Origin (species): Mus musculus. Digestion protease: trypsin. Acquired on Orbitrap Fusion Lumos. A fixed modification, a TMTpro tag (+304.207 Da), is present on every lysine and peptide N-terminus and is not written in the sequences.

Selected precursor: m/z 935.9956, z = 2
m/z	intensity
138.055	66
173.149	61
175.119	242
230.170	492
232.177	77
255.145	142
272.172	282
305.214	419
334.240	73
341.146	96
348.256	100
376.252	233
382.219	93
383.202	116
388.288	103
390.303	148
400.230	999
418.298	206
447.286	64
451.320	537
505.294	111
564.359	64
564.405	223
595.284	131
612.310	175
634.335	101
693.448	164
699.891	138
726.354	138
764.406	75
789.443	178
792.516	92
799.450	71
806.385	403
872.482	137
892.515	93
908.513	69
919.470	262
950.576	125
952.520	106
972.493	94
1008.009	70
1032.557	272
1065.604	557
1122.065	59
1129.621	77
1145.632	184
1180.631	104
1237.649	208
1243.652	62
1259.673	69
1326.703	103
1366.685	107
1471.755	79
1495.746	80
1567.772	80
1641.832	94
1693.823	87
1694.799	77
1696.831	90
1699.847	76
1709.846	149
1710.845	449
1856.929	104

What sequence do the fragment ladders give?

The precursor ion at m/z 935.9956 carries charge 2+, so its neutral mass is 1869.977 Da.

The y-ion series, read from the C-terminus, with a start of 19.018 (water plus a proton):
y1 175.119: +156.101 = R
y2 272.172: +97.053 = P
y3 400.230: +128.058 = Q
y5 612.310: +212.080 = possibly D + P (order not shown)
y6 726.354: +114.044 = N
y8 952.520: +226.166 = maybe L/I + L/I
y9 1065.604: +113.084 = L/I
y10 1180.631: +115.027 = D
y11 1237.649: +57.018 = G
y12 1366.685: +129.036 = E
y13 1495.746: +129.061 = E
How far from the last y ion to MH+? 375.24 = A with the terminal +304.21

With a proton (1.007) as the starting point, the b ladder from the N-terminus reads:
b1 376.252: +375.245 = A with the terminal +304.21
b2 505.294: +129.042 = E
b3 634.335: +129.041 = E
b5 806.385: +172.050 = possibly D + G (order not shown)
b6 919.470: +113.085 = L/I
b7 1032.557: +113.087 = L/I
b8 1145.632: +113.075 = L/I
b9 1259.673: +114.041 = N
b11 1471.755: +212.082 = possibly D + P (order not shown)
Final b -> MH+ less water: 381.22 = a gap of unknown composition

The steps fix AEEGDLLLN{212.082}QPR, where a mass stands for residues that they leave open. L stands for leucine or isoleucine, which have the same mass.

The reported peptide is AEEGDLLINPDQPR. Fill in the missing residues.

The gap of 212.082 is PD, calculated 212.080.
Its calculated mass is 1869.976 Da, and the precursor gives 1869.977.

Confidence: 99%
Interpreted peaks: y3+ (400.23); y9+ (1065.60); whole tag (305.21); b5+ (806.39); y2+ (272.17); b7+ (1032.56); b6+ (919.47); y1+ (175.12); b1+ (376.25); y11+ (1237.65); b8+ (1145.63); y5+ (612.31); y2-NH3+ (255.15); y6+ (726.35); y5-NH3+ (595.28); y3-NH3+ (383.20); b2+ (505.29); y12+ (1366.69); y8+ (952.52); y10+ (1180.63); b3+ (634.34); a1+ (348.26); internal-PDQ (341.15); y3-H2O+ (382.22); y13+ (1495.75); b11+ (1471.76); b9+ (1259.67)